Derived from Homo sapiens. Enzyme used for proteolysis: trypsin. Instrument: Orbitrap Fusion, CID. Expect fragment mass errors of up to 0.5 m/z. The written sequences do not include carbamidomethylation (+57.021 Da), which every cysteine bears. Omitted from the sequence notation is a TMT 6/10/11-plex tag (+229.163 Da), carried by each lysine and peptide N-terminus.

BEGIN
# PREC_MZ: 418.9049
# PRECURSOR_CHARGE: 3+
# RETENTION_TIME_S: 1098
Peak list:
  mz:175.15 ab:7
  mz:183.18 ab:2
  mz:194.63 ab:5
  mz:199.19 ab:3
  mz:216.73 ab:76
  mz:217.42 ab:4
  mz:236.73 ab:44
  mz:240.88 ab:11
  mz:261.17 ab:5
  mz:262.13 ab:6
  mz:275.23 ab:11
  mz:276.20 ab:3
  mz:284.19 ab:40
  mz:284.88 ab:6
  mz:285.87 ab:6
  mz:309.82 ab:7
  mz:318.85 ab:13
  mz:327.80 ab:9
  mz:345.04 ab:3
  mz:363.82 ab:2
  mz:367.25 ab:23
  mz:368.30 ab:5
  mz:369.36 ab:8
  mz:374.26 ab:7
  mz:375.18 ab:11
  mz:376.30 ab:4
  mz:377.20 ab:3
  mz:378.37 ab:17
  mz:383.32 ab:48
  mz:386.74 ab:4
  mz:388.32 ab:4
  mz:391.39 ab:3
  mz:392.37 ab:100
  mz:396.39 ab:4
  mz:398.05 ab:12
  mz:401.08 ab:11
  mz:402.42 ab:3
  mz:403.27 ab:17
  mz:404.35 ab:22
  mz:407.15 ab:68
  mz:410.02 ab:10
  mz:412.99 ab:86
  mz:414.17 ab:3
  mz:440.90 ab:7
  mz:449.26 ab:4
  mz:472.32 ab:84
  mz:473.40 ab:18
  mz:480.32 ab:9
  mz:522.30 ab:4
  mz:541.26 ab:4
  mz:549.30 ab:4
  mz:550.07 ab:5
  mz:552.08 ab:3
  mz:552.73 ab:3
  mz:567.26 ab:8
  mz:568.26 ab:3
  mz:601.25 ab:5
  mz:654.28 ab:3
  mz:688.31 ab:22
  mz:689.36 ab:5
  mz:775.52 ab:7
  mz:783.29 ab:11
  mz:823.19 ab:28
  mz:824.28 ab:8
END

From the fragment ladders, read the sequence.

The precursor ion at m/z 418.9049 carries charge 3+, so its neutral mass is 1253.693 Da.

In the y series, reading runs from the C-terminus and begins at water plus a proton (19.018):
y1 175.15: +156.13 = R
y2 262.13: +86.98 = S
y3 375.18: +113.05 = L/I
y4 472.32: +97.14 = P
y5 601.25: +128.93 = E
y6 688.31: +87.06 = S
y7 775.52: +87.21 = S
Subtracting the last y ion from MH+: 479.18 = maybe H + L/I, or S + Y, after taking off the terminal +229.16; order not shown

b ladder, read from the N-terminal end, beginning with a proton (1.007):
b1 367.25: +366.24 = H with the terminal +229.16
b2 480.32: +113.07 = L/I
b3 567.26: +86.94 = S
b4 654.28: +87.02 = S
b5 783.29: +129.01 = E

Peptide: HLSSEPLSR | calculated mass: 1253.693 Da. The ladders do not distinguish L from I.

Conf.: 99%
What each peak is: y1 175.15; y4^2 236.73; b2^2 240.88; y2 262.13; b3^2 284.19; b4-18^2 318.85; b4^2 327.80; b1 367.25; b1+i 368.30; y3 375.18; b5-18^2 383.32; y7^2 388.32; b5^2 392.37; prec-18^3 412.99; b6^2 440.90; y4 472.32; y4+i 473.40; b2 480.32; b3-18 549.30; b3 567.26; b3+i 568.26; y5 601.25; b4 654.28; y6 688.31; y6+i 689.36; y7 775.52; b5 783.29